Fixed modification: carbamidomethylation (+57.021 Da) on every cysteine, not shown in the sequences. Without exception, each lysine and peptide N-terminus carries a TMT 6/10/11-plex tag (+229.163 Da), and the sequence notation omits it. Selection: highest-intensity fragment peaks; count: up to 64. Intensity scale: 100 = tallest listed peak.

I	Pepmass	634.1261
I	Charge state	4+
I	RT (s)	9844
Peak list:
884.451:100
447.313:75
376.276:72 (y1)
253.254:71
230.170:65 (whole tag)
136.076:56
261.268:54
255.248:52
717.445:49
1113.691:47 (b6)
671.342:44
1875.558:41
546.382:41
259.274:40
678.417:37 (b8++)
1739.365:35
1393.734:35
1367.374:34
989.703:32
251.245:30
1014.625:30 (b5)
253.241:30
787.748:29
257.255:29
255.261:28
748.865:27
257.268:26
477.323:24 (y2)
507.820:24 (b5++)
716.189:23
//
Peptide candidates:
  VKEQAVLELGSLMAETK (prob. 90%)
Chemical formula: C104[13C]12H200N23[15N]3O33S | Calculated mass: 2532.4805 Da | Share of listed intensity explained: 23% | Backbone bonds with an ion: 5 of 16 | From protein: 26S proteasome regulatory subunit N6 (MGAL_10B067305, A0A8B6CCJ8) | Position in protein: 41-57 | Measured neutral mass: 2532.475 Da

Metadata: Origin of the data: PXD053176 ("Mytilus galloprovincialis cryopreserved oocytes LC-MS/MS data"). The sample comes from Mytilus galloprovincialis. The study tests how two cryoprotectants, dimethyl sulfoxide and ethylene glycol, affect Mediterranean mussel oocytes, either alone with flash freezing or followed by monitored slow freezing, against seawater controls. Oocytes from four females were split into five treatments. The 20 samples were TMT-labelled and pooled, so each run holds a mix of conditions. Sample details: material: oocytes; multiplexed conditions: seawater control, DMSO 1.5 M, ethylene glycol 1.5 M, each cryoprotectant with flash freezing or monitored slow freezing; fraction: 6. The enzyme used for digestion was trypsin. Instrument of acquisition: LTQ Orbitrap Elite.